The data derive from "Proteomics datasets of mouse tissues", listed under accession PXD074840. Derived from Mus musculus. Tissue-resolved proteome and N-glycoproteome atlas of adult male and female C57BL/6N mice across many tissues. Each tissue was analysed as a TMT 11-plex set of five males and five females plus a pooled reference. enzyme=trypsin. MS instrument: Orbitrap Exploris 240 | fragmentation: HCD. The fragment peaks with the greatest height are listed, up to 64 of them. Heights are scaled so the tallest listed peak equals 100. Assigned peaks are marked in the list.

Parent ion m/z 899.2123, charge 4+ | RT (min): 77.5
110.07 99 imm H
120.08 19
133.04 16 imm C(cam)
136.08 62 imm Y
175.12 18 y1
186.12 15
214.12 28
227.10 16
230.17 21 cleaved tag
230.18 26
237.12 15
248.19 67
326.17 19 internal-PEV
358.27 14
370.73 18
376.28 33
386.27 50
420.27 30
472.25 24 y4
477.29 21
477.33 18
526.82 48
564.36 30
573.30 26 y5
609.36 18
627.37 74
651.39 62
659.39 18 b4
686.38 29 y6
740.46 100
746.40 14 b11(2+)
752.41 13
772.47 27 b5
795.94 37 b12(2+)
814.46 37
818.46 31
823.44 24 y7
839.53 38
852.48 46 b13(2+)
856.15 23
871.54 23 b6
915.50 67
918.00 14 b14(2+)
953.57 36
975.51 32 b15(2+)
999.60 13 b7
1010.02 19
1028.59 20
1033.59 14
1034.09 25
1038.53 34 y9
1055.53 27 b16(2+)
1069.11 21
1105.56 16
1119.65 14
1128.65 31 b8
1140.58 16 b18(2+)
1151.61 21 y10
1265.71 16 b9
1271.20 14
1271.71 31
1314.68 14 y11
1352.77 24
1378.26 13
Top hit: (+229.16)-TIQSLVQEHPEVIMDC(+57.02)VAYLSQHLTPAER [0.99]
Modified residues: a TMT 6/10/11-plex tag on the N-terminus and carbamidomethylation on C16
Bond coverage: 20 of 28
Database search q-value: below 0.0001
Protein match: Acetyl-CoA carboxylase 2 (Acacb, E9Q4Z2)
Protein positions: 2404-2432